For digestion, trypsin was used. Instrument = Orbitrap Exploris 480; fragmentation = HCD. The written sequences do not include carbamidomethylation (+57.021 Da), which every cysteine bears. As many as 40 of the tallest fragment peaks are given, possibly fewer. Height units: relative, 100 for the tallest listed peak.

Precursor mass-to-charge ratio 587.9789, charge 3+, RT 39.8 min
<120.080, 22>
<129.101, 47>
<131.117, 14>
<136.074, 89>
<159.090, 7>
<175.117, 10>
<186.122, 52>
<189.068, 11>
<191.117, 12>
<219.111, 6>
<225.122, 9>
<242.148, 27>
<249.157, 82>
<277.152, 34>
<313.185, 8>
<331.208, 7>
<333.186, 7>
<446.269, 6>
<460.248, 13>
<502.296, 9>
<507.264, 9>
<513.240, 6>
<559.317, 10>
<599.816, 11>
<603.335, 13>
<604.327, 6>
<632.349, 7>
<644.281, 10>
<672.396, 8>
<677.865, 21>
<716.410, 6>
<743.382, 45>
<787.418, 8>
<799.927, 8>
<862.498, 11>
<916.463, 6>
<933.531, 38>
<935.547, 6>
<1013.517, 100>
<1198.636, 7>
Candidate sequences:
#1 YLMGVGKPEDLVEGVR (secure, 99%)
Modifications: none | Formula: C78H128N20O24S | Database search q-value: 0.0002 | Order not shown by the fragments: G4-V5, G6-K7, G14-V15
Assignments: 175.117 y1; 331.208 y3; 460.248 y4; 559.317 y5; 672.396 y6; 787.418 y7; 916.463 y8; 1013.517 y9; 507.264 y9^2; 1198.636 y11; 599.816 y11^2; 677.865 y13^2; 743.382 y14^2; 799.927 y15^2; 277.152 b2; 249.157 a2; 186.122 GK internal; 189.068 MG internal; 136.074 Imm-Y